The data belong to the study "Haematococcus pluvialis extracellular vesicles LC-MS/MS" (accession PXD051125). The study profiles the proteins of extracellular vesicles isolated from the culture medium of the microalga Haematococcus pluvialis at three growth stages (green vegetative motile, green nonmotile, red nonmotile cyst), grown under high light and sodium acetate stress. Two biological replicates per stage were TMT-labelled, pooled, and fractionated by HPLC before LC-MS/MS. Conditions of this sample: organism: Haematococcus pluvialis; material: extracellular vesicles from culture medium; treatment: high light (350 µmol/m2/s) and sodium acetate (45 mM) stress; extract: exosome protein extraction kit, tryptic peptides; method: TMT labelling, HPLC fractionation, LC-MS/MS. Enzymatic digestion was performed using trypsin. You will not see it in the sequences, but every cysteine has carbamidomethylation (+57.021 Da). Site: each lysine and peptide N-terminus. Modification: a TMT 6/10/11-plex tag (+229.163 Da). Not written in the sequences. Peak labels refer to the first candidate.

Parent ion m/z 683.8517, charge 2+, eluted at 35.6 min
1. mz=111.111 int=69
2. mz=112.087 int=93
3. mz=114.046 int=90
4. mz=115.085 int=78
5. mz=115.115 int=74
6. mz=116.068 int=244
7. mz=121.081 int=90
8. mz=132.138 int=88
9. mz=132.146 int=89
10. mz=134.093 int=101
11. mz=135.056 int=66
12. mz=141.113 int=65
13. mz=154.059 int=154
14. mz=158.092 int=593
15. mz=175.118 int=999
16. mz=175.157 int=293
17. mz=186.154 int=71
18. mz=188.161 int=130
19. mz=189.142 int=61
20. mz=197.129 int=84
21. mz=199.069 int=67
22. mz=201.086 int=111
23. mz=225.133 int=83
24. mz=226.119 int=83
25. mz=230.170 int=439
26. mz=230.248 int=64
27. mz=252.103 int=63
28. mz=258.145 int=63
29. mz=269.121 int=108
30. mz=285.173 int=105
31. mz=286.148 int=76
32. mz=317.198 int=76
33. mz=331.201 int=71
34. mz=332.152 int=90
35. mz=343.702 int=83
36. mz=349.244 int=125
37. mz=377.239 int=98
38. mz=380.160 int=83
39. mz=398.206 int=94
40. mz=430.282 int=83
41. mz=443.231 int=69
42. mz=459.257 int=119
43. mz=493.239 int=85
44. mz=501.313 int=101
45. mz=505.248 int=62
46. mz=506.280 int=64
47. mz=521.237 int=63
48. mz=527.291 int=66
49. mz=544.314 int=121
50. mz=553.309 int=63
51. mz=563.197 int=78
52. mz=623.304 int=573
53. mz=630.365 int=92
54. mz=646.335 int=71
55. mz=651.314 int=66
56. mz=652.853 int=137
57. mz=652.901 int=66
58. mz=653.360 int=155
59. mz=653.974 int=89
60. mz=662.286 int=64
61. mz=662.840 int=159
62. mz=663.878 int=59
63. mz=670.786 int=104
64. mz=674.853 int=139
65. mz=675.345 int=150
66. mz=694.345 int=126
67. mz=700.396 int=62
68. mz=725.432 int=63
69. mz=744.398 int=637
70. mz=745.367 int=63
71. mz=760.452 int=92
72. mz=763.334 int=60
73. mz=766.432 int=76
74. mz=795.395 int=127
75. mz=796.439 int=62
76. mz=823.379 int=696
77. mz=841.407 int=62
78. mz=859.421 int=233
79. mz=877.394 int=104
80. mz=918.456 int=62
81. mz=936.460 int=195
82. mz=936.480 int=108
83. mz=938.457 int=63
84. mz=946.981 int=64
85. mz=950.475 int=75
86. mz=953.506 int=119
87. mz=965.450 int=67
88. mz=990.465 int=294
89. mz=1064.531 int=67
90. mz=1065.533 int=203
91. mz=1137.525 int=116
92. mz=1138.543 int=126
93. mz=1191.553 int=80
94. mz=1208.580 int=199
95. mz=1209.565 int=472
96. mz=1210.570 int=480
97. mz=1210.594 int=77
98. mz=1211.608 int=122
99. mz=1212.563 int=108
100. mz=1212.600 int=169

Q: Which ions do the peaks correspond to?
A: 112.09 = R-NH3 immonium, 158.09 = y1-NH3, 175.12 = y1, 230.17 = cleaved tag, 286.15 = y2-NH3, 349.24 = a1, 377.24 = b1, 527.29 = y4-NH3, 544.31 = y4, 623.30 = b3, 674.85 = precursor-H2O^2+, 675.35 = precursor-NH3^2+, 694.35 = b4, 744.40 = y6, 823.38 = b5, 841.41 = y7-H2O, 859.42 = y7, 918.46 = b6-H2O, 936.46 = b6, 990.47 = y8, 1064.53 = b7

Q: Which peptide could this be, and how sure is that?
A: FMDAELQQR (prob. 0.99)